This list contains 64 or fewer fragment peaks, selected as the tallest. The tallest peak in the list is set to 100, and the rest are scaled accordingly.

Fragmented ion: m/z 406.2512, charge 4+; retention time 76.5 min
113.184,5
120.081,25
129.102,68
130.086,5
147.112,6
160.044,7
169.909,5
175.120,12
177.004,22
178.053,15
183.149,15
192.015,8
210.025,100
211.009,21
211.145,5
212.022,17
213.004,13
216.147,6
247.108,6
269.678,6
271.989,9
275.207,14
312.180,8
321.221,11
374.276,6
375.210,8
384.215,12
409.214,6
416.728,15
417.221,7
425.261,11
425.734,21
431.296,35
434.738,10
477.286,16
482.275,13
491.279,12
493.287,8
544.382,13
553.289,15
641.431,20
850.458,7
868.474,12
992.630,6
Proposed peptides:
* KVGMHITTIPIGVKK, 0.99
Chemical formula: C74H132N20O18S
Monoisotopic mass: 1620.9749 Da
Precursor mass error: +0.5 ppm
Share of listed intensity explained: 44%
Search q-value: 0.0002
Order not fixed by the main ion series: K1-H5, I6-T7
Interpreted peaks: y1 147.11, y2 275.21, y3 374.28, y4 431.30, y5 544.38, y6 641.43, y6++ 321.22, b5 553.29, b7++ 384.22, b8 868.47, b8++ 434.74, b9++ 491.28, y1-H2O 129.10, y1-NH3 130.09, b2-NH3 211.15, b7-H2O++ 375.21, b8-H2O 850.46, b8-H2O++ 425.73, b9-H2O++ 482.28

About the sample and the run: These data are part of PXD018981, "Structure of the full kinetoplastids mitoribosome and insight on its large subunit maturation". Species in the dataset: Leishmania tarentolae and Trypanosoma cruzi cruzi. Enzyme used for proteolysis: trypsin. The measurements were made on Q Exactive.